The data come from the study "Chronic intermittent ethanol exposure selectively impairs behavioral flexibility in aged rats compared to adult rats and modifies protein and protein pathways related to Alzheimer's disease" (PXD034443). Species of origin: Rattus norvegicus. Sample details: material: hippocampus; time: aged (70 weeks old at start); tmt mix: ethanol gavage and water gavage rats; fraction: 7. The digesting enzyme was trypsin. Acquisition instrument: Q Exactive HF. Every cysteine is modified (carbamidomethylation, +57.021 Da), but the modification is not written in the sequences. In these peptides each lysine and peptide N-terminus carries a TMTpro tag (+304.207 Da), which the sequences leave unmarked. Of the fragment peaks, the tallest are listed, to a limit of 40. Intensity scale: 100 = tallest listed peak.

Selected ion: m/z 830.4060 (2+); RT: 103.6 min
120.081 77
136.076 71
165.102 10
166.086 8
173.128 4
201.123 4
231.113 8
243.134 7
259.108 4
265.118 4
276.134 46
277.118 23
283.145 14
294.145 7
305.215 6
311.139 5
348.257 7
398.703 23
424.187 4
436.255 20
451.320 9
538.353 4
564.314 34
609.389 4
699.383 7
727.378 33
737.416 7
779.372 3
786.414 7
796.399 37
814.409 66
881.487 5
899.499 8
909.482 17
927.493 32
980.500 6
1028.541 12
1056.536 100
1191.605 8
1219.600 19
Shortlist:
* MQYSLEYFQF (99%)
Mods: only the fixed ones
Formula: C73[13C]7H111N13[15N]2O21S
Precursor error: -0.0 ppm
Bonds covered: 9 of 9
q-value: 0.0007
Source protein: ubiquitinyl hydrolase 1 (Usp9x, A0A0G2K2C7)
Organism: Rattus norvegicus
Measured neutral mass: 1658.797 Da
Cleavage: one end was not made by the enzyme
Interpreted peaks:
120.081 77 Imm-F
136.076 71 Imm-Y
165.102 10 n/a
166.086 8 y1
173.128 4 int. SL-CO
201.123 4 int. SL
231.113 8 n/a
243.134 7 int. LE
259.108 4 n/a
265.118 4 n/a
276.134 46 y2-H2O
277.118 23 y2-NH3
283.145 14 int. YF-CO
294.145 7 y2
305.215 6 whole tag
311.139 5 int. YF
348.257 7 n/a
398.703 23 n/a
424.187 4 y3-NH3
436.255 20 b1
451.320 9 n/a
538.353 4 n/a
564.314 34 b2
609.389 4 n/a
699.383 7 a3
727.378 33 b3
737.416 7 n/a
779.372 3 n/a
786.414 7 a4
796.399 37 b4-H2O
814.409 66 b4
881.487 5 n/a
899.499 8 a5
909.482 17 b5-H2O
927.493 32 b5
980.500 6 n/a
1028.541 12 a6
1056.536 100 b6
1191.605 8 a7
1219.600 19 b7